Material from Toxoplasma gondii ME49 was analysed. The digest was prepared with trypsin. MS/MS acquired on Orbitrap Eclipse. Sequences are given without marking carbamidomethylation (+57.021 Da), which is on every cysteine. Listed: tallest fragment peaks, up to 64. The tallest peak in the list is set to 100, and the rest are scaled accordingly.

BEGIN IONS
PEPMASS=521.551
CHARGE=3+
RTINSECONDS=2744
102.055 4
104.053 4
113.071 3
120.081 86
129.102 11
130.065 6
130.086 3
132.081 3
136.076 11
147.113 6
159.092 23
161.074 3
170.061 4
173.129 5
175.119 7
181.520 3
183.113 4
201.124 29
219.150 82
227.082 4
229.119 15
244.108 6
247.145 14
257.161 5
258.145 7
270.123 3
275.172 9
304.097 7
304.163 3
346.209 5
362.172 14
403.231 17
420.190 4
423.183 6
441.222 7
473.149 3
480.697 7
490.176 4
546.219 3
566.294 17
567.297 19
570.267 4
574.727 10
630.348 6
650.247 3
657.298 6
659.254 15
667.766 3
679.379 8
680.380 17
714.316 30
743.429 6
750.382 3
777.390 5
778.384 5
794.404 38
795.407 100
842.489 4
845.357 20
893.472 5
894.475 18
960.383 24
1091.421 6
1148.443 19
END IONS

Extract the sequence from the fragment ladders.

The precursor ion (m/z 521.551, charge 3+) has a neutral mass of 1561.631 Da.

In the y series, reading runs from the C-terminus and begins at water plus a proton (19.018):
y1 175.119: +156.101 = R
y2 304.163: +129.044 = E
y3 441.222: +137.059 = H
y4 570.267: +129.045 = E
y5 657.298: +87.031 = S
y6 714.316: +57.018 = G
y7 845.357: +131.041 = M
y8 960.383: +115.026 = D
y9 1091.421: +131.038 = M
y10 1148.443: +57.022 = G
What is left from the last y ion to MH+: 414.20 = a gap that this step does not resolve

Partial sequence: [gap 414.20]GMDMGSEHER.

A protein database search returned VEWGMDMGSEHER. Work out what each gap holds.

VEW accounts for the 414.20 gap (calc. 414.190).
The whole peptide comes to 1561.629 Da, against 1561.631 measured.

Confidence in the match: almost certain
Marked peaks: 714.32 [y6], 201.12 [a2], 960.38 [y8], 159.09 [immonium W], 845.36 [y7], 1148.44 [y10], 659.25 [y11-NH3++], 229.12 [b2], 574.73 [y10++], 304.10 [internal-GMD], 175.12 [y1], 441.22 [y3], 480.70 [y8++], 657.30 [y5], 423.18 [y7++], 1091.42 [y9], 102.06 [immonium E], 104.05 [immonium M], 490.18 [internal-WGMD], 570.27 [y4], 304.16 [y2], 667.77 [y11++], 546.22 [y9++]